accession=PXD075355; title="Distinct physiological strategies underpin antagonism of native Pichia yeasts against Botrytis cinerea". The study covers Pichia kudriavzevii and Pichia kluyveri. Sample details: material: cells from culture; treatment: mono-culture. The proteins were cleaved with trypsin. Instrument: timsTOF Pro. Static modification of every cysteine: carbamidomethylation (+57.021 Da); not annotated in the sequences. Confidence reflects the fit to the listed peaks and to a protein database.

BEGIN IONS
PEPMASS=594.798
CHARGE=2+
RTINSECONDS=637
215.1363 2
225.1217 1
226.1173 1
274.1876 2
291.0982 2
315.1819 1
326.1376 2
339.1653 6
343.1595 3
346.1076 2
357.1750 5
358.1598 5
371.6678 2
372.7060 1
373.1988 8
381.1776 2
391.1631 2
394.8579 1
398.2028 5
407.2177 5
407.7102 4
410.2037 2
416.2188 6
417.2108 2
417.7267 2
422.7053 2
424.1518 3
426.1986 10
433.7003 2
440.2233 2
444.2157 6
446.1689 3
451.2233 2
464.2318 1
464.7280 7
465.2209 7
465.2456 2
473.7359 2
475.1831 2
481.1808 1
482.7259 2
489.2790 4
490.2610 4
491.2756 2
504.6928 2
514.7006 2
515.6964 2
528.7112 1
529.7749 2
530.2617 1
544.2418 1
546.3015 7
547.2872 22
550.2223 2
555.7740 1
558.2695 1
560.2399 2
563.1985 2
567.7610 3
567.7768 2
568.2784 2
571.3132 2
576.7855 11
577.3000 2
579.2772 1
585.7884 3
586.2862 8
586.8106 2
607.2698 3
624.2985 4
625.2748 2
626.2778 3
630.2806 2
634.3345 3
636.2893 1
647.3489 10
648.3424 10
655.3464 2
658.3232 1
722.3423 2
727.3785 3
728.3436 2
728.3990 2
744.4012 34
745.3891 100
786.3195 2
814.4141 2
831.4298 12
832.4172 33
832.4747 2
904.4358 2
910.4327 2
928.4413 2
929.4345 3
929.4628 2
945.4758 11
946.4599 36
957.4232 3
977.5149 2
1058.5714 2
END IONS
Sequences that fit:
1. EINSPTGSQ(deam)VR (0.95)
Modified residues: deamidation on Q9; Theoretical neutral mass: 1187.5782 Da; Protein's organism: Pichia kluyveri; Measured neutral mass: 1187.581 Da; Order taken from the database: E1-I2, S8-Q9, V10-R11
Labelled peaks:
215.1363	a2
225.1217	b2-H2O
274.1876	y2
339.1653	b3-H2O
357.1750	b3
373.1988	y7 2+
407.7102	y8-H2O 2+
416.2188	a4
426.1986	b4-H2O
444.2157	b4
464.7280	y9-H2O 2+
465.2209	y9-NH3 2+
473.7359	y9 2+
490.2610	y4
530.2617	y5-NH3
547.2872	y5
585.7884	precursor-H2O 2+
586.2862	precursor-NH3 2+
624.2985	b6-H2O
625.2748	b6-NH3
648.3424	y6
727.3785	y7-H2O
728.3436	y7-NH3
745.3891	y7
814.4141	y8-H2O
832.4172	y8
928.4413	y9-H2O
929.4345	y9-NH3
946.4599	y9